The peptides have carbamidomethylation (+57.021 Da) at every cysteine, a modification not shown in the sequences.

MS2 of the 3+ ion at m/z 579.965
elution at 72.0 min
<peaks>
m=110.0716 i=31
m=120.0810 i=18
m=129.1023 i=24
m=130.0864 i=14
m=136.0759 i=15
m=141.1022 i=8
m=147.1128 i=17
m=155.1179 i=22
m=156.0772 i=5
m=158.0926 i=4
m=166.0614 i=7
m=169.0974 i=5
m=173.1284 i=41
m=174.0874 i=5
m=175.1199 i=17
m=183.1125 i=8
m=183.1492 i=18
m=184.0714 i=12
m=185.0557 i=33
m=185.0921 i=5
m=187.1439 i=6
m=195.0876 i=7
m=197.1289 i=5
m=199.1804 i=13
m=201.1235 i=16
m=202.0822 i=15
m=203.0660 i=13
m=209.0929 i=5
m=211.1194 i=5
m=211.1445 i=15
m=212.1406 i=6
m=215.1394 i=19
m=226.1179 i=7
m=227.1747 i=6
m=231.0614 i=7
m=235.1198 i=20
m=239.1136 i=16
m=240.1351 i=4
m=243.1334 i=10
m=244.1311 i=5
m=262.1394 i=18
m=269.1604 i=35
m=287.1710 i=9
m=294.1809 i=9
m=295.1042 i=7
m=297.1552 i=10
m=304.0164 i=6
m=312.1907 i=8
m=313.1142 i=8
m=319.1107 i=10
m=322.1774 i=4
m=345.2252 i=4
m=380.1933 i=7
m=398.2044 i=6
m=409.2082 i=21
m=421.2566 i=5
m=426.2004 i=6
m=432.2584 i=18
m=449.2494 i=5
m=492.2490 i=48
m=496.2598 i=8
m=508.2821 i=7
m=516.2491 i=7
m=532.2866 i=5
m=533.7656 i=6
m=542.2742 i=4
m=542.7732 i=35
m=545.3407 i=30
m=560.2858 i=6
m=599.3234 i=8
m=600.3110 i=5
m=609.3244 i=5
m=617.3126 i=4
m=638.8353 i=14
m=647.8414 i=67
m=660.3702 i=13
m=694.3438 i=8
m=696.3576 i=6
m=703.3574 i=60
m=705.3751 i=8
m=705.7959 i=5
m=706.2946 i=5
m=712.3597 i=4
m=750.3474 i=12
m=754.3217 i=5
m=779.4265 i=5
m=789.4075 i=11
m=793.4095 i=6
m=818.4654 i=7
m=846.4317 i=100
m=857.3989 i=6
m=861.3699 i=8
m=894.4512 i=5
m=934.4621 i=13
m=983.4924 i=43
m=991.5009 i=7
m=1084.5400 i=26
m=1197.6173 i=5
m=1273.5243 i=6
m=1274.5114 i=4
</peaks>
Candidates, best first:
  GGSIEPLTHGEDISGIR (confident)
Mods: none; Calculated monoisotopic mass: 1736.8693 Da; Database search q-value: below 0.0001; Precursor neutral mass: 1736.873 Da
Explained peaks: 110.0716 imm. H, 158.0926 y1-NH3+, 173.1284 internal SI-CO, 174.0874 a3+, 175.1199 y1+, 183.1125 internal SI-H2O, 183.1492 internal PL-CO, 184.0714 b3-H2O+, 187.1439 internal LT-CO, 195.0876 internal HG, 197.1289 internal LT-H2O, 201.1235 internal SI, 202.0822 b3+, 211.1194 internal TH-CO, 211.1445 internal PL, 215.1394 internal LT, 239.1136 internal TH, 243.1334 internal IE, 294.1809 internal PLT-H2O, 297.1552 b4-H2O+, 312.1907 internal PLT, 322.1774 y6-NH3++, 345.2252 y3+, 426.2004 b5-H2O+, 432.2584 y4+, 449.2494 internal PLTH, 492.2490 y9++, 533.7656 y10-H2O++, 542.7732 y10++, 545.3407 y5+, 638.8353 y12-H2O++, 647.8414 y12++, 660.3702 y6+, 703.3574 y13-H2O++, 712.3597 y13++, 789.4075 y7+, 846.4317 y8+, 983.4924 y9+, 1084.5400 y10+, 1197.6173 y11+

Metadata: Species sampled: Helicobacter cinaedi CCUG 18818 = ATCC BAA-847. Bacterial cells lysed in SDS/urea, reduced with DTT, alkylated with iodoacetamide, trypsin digested, StageTip desalted; nanoLC on 50 cm C18 column, Q Exactive HF-X DDA top-15 HCD; Mascot and X! Tandem search. The sample: strain: ATCC BAA-847. Enzyme used for proteolysis: trypsin.